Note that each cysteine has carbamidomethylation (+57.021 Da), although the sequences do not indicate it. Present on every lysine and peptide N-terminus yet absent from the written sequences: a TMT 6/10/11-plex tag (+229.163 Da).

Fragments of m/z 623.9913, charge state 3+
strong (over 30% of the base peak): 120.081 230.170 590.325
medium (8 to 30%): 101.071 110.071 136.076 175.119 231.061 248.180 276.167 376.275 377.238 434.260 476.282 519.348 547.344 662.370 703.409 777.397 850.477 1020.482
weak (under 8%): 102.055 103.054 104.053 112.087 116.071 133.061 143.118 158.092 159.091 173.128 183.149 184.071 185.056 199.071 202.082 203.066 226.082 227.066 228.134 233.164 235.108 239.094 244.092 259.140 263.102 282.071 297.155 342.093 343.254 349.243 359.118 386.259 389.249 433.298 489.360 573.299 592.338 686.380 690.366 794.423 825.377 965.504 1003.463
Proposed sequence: FGIDDQDFLNSLTR
Chance of being right: 99%
Not ruled out: n/a
Elemental formula: C80[13C]4H129N20[15N]O27
Calculated monoisotopic mass: 1868.9471 Da
Mass error: +2.6 ppm
Protein: Phosphatidylinositol 5-phosphate 4-kinase type-2 alpha (PIP4K2A, A0A669BHW8)
Protein's organism: Oreochromis niloticus
Marked peaks: {"101.071": "imm(Q)", "112.087": "imm(R-NH3)", "120.081": "imm(F)", "158.092": "y1-NH3", "175.119": "y1", "184.071": "internal-NS-H2O", "202.082": "internal-NS", "203.066": "internal-DD-CO", "228.134": "internal-LN", "230.170": "tag ion", "231.061": "internal-DD", "235.108": "internal-DF-CO", "244.092": "internal-DQ", "259.140": "y2-NH3", "263.102": "internal-DF", "276.167": "y2", "349.243": "a1", "359.118": "internal-DDQ", "377.238": "b1", "389.249": "y3", "434.260": "b2", "476.282": "y4", "519.348": "a3", "547.344": "b3", "573.299": "y5-NH3", "590.325": "y5", "662.370": "b4", "686.380": "y6-NH3", "703.409": "y6", "777.397": "b5", "850.477": "y7", "965.504": "y8", "1003.463": "b7-NH3", "1020.482": "b7"}

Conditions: Species of origin: Oreochromis niloticus niloticus. Conditions of this sample: fraction: 10. The digesting enzyme was trypsin. Fragmentation by HCD; spectra measured on Q Exactive.